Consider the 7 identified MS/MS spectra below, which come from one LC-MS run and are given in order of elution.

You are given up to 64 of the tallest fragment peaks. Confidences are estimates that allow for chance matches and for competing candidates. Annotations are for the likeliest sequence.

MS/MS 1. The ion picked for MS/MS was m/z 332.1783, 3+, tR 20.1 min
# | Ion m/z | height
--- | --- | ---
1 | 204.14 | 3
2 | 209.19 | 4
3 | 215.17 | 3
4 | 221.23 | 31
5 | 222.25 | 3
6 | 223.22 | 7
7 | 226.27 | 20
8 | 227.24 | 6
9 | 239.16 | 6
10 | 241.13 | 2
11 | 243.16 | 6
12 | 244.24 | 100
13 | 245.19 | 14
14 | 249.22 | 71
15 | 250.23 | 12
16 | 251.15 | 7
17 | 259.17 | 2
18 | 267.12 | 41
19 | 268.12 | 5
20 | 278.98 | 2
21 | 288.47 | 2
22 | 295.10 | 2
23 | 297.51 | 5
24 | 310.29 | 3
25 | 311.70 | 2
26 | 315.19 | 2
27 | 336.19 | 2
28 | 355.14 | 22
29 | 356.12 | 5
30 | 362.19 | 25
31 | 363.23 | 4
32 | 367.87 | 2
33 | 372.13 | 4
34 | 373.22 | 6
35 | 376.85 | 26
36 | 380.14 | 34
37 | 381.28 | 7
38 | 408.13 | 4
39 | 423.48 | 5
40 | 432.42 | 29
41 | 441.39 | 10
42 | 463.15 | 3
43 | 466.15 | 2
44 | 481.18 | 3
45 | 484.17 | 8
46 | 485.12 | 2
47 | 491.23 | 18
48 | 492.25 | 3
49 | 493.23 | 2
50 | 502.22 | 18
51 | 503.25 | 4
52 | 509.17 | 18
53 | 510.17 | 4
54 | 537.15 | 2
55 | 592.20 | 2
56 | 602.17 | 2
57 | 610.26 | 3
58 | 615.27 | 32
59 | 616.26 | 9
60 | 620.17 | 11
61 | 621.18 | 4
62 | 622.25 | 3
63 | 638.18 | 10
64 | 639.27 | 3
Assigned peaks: 244.24 y2 +PK, 373.22 y3 +E, 502.22 y4 +E, 615.27 y5 +I, 376.85 y6++ +H, 441.39 y7++ +E, 380.14 b3 +IEH, 355.14 y3-H2O, 432.42 y7-H2O++, 362.19 b3-H2O, 363.23 b3-H2O isotope, 381.28 b3 isotope, 503.25 y4 isotope, 616.26 y5 isotope
Proposed sequence: IEHIEEPK (confident)
Bond coverage: 6 of 7
Protein match: (R,R)-butanediol dehydrogenase (bdhA, O34788)
Position in protein: 14-21
Protein's organism: Bacillus subtilis
Residues the ladder does not order: P7-K8

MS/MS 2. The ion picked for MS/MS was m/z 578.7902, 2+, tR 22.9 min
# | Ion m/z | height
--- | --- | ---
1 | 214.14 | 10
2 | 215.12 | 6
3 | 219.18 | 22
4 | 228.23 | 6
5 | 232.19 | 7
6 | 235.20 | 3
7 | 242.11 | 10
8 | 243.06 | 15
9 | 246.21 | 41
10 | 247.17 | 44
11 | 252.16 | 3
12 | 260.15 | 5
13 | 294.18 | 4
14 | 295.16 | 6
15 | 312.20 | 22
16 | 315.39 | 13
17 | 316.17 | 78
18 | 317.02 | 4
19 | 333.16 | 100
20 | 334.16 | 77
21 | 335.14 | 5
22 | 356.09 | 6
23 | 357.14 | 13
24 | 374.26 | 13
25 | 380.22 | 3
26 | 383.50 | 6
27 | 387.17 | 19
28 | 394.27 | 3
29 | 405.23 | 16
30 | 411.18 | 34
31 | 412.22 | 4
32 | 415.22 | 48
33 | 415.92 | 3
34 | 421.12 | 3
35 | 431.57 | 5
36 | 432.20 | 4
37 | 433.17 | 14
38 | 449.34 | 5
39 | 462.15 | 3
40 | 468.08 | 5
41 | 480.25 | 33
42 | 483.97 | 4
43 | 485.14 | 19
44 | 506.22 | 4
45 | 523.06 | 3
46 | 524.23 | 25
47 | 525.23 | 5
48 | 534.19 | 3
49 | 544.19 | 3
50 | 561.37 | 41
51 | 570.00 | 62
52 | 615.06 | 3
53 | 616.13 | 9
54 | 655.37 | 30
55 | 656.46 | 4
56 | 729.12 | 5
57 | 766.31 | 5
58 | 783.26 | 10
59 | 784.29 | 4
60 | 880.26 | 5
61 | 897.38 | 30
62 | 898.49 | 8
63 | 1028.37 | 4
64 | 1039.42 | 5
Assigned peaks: 312.20 y2 +HR, 411.18 y3 +V, 524.23 y4 +I, 655.37 y5 +M, 783.26 y6 +Q, 897.38 y7 +N, 449.34 y7++, 1028.37 y8 +M, 260.15 b2 +QM, 374.26 b3 +N, 294.18 y2-H2O, 295.16 y2-NH3, 394.27 y3-NH3, 766.31 y6-NH3, 242.11 b2-H2O, 243.06 b2-NH3, 356.09 b3-H2O, 357.14 b3-NH3, 485.14 b4-NH3, 615.06 b5-H2O, 616.13 b5-NH3, 232.19 a2, 570.00 parent-H2O++, 412.22 y3 isotope, 525.23 y4 isotope, 656.46 y5 isotope, 784.29 y6 isotope, 898.49 y7 isotope
Proposed sequence: QMNQMIVHR (confident)
Bond coverage: 7 of 8
Protein match: Asparagine synthetase [glutamine-hydrolyzing] 1 (asnB, P54420)
Position in protein: 25-33
Protein's organism: Bacillus subtilis
Residues the ladder does not order: H8-R9

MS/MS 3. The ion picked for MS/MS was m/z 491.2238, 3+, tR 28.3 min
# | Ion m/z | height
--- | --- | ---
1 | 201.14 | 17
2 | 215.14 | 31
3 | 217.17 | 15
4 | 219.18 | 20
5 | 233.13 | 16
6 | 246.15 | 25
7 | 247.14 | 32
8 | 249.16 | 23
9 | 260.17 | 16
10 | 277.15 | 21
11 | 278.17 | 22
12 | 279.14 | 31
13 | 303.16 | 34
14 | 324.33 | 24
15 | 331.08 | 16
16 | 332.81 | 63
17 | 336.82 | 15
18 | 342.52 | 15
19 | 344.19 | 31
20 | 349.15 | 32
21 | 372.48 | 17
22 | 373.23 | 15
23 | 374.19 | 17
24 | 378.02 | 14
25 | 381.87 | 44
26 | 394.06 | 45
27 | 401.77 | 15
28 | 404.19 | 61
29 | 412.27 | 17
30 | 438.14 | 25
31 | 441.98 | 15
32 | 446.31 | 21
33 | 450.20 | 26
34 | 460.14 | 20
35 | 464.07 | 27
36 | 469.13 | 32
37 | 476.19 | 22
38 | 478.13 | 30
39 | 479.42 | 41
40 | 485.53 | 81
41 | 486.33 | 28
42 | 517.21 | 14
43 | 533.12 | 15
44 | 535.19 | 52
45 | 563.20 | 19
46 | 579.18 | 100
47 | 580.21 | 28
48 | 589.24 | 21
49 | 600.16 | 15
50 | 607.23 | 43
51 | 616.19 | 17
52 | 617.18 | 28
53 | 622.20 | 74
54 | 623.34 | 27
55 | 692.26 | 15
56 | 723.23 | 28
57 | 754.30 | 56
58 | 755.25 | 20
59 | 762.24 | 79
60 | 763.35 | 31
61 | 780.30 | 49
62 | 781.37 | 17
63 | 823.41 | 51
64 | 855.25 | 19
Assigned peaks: 278.17 y2 +MK, 349.15 y3 +A, 478.13 y4 +E, 607.23 y5 +E, 754.30 y6 +F, 617.18 b5, 460.14 y4-H2O, 469.13 b4-NH3, 600.16 b5-NH3, 215.14 a2, 344.19 a3, 485.53 parent-H2O+++, 755.25 y6 isotope
Proposed sequence: KNENMTFEEAMK (confident)
Bond coverage: 6 of 11
Protein match: Exodeoxyribonuclease 7 small subunit (xseB, P54522)
Position in protein: 6-17
Protein's organism: Bacillus subtilis
Residues the ladder does not order: K1-M5, M11-K12

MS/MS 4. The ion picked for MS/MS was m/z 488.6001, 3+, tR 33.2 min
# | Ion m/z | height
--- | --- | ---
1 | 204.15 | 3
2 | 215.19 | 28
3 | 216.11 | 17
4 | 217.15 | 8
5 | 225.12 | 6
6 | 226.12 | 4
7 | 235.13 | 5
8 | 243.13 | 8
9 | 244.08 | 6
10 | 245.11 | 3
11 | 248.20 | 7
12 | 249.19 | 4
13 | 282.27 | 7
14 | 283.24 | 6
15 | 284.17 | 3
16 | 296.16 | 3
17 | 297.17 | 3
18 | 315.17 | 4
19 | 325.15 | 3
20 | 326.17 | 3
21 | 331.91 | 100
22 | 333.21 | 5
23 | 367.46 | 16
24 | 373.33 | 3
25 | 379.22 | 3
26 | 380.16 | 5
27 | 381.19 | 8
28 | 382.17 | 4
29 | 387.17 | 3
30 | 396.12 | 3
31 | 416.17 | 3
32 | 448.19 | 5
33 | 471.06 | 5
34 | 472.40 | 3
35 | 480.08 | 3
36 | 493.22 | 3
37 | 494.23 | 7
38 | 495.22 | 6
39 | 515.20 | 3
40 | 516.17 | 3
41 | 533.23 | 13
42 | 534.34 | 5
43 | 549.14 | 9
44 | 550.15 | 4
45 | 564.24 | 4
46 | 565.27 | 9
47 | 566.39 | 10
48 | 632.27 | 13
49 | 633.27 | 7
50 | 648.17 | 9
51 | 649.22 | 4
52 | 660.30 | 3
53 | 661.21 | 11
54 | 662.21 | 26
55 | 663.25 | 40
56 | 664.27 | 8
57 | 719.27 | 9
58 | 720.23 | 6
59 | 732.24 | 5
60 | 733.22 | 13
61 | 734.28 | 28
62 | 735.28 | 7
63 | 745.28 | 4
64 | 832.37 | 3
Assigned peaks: 204.15 y2 +GK, 448.19 y4 +DE, 549.14 y5 +T, 648.17 y6 +V, 719.27 y7 +A, 832.37 y8 +L, 235.13 b2 +HP, 533.23 b6, 632.27 b7 +V, 745.28 b8 +L, 566.39 b12++, 515.20 b6-H2O, 534.34 b6 isotope, 550.15 y5 isotope, 633.27 b7 isotope, 649.22 y6 isotope, 720.23 y7 isotope
Proposed sequence: HPGAVAVLAVTDEGK (confident)
Bond coverage: 9 of 14
Protein match: ADP-ribose pyrophosphatase (nudF, P54570)
Position in protein: 42-56
Protein's organism: Bacillus subtilis
Residues the ladder does not order: H1-P2, G3-A6, G14-K15

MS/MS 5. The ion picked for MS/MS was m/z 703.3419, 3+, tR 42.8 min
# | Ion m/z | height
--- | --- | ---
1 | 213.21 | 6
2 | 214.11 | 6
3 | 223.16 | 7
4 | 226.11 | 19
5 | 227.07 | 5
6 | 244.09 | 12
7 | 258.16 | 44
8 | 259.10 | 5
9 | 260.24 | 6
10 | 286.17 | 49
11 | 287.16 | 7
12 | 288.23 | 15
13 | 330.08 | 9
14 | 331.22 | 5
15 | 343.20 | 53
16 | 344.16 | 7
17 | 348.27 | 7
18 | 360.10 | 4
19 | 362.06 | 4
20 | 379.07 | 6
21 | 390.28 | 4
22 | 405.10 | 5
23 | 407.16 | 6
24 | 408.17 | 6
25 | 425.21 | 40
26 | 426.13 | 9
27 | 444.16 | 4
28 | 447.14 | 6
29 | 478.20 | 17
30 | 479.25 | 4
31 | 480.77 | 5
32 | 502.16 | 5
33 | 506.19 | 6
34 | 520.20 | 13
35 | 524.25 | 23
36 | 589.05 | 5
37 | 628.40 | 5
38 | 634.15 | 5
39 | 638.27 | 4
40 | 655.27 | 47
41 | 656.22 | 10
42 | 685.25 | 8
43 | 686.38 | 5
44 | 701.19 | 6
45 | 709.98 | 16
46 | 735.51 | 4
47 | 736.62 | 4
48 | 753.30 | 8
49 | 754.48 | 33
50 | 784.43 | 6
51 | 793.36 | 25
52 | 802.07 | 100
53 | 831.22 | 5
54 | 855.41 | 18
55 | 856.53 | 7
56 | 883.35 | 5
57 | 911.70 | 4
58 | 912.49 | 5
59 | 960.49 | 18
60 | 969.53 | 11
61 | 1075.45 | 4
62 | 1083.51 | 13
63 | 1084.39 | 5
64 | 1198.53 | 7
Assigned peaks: 288.23 y2 +IR, 425.21 y3 +H, 213.21 y3++, 524.25 y4 +V, 655.27 y5 +M, 754.48 y6 +V, 855.41 y7 +T, 969.53 y8 +N, 1083.51 y9 +N, 1198.53 y10 +D, 628.40 y11++ +G, 709.98 y12++ +Y, 753.30 y13++ +S, 802.07 y14++ +P, 883.35 y15++ +Y, 286.17 b2 +VW, 343.20 b3 +G, 506.19 b4 +Y, 408.17 y3-NH3, 638.27 y5-NH3, 258.16 a2, 478.20 a4, 426.13 y3 isotope, 656.22 y5 isotope, 856.53 y7 isotope, 1084.39 y9 isotope
Proposed sequence: VWGYPSYGDNNTVMVHIR (confident)
Bond coverage: 15 of 17
Protein match: Transcriptional regulatory protein YvrH (yvrH, P94504)
Position in protein: 185-202
Protein's organism: Bacillus subtilis
Residues the ladder does not order: V1-W2, I17-R18

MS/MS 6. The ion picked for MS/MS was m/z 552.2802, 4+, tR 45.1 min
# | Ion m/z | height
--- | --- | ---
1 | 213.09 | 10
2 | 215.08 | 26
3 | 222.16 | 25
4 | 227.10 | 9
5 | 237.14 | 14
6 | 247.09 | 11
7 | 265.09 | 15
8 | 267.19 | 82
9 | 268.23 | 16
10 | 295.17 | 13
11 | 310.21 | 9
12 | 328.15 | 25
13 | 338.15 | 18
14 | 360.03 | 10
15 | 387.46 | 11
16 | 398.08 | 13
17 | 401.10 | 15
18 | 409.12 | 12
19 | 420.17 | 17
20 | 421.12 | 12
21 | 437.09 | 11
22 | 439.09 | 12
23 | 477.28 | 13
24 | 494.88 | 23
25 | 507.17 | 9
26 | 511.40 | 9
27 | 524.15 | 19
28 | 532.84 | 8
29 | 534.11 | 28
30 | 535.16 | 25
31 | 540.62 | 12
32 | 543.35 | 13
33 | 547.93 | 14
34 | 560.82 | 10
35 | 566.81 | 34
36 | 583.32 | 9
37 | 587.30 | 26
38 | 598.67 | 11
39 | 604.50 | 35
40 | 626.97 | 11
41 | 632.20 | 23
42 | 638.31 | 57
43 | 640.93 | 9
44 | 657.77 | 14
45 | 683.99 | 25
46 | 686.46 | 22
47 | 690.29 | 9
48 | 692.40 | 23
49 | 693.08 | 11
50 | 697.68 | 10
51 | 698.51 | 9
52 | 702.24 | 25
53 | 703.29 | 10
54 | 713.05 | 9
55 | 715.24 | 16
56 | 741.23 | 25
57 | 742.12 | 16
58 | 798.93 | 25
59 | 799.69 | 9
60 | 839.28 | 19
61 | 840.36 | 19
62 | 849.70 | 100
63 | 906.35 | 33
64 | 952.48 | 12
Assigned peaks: 401.10 y3 +LIR, 587.30 y4 +W, 702.24 y5 +D, 839.28 y6 +H, 952.48 y7 +L, 697.68 y11++, 741.23 y12++ +S, 798.93 y13++ +D, 849.70 y14++ +T, 566.81 y14+++, 906.35 y15++ +L, 604.50 y15+++, 638.31 y16+++ +T, 267.19 a2, 547.93 parent-H2O++++, 703.29 y5 isotope
Proposed sequence: MYTLTDSGKQELHDWLIR (confident)
Bond coverage: 11 of 17
Protein match: Negative transcriptional regulator PadR (padR, P94443)
Position in protein: 69-86
Protein's organism: Bacillus subtilis
Residues the ladder does not order: M1-Y2, G8-E11, L16-R18

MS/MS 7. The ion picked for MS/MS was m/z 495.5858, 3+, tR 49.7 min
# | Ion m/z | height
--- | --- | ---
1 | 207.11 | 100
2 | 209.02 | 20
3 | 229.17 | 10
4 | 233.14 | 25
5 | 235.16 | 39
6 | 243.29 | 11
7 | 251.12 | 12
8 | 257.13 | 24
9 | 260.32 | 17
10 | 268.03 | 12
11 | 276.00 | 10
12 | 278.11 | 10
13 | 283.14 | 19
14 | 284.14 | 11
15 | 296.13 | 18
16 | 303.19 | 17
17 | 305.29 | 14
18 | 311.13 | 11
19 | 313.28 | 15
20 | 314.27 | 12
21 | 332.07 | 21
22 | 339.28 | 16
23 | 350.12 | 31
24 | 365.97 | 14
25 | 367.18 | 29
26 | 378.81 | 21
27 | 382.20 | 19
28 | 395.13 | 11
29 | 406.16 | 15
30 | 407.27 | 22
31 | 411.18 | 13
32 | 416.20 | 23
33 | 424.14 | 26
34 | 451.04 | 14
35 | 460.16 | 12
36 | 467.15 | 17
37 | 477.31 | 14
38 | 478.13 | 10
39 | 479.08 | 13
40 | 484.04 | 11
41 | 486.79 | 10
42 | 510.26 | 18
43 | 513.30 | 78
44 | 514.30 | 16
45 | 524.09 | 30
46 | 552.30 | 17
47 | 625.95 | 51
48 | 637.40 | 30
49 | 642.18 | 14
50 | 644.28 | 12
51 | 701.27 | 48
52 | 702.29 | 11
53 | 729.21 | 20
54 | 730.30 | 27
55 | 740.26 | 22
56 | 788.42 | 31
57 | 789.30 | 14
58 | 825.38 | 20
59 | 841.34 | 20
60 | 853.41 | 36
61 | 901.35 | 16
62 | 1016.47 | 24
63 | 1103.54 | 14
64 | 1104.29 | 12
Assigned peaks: 260.32 y2 +LK, 510.26 y4 +HL, 313.28 y5++ +D, 788.42 y6 +Y, 901.35 y7 +I, 1016.47 y8 +D, 1103.54 y9 +S, 552.30 y9++, 625.95 y10++ +F, 235.16 b2 +AY, 382.20 b3 +F, 207.11 a2, 789.30 y6 isotope
Proposed sequence: AYFSDIYDHLLK (confident)
Bond coverage: 8 of 11
Protein match: Putative metal ion transporter YfjQ (yfjQ, O31543)
Position in protein: 213-224
Protein's organism: Bacillus subtilis
Residues the ladder does not order: A1-Y2, H9-L10, L11-K12

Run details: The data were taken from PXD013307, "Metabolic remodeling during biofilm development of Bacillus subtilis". The sample under study is from Bacillus subtilis subsp. subtilis NCIB 3610 = ATCC 6051 = DSM 10. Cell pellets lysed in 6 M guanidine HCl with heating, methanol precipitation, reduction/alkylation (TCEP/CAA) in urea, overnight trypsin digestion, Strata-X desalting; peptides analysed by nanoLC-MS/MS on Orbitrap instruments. Sample details: strain: NCIB 3610; material: pellicle biofilm cells; time: 28 h. The protein sample was treated with trypsin for digestion. Method used for fragmentation: HCD. Fragment tolerance: 0.5 m/z.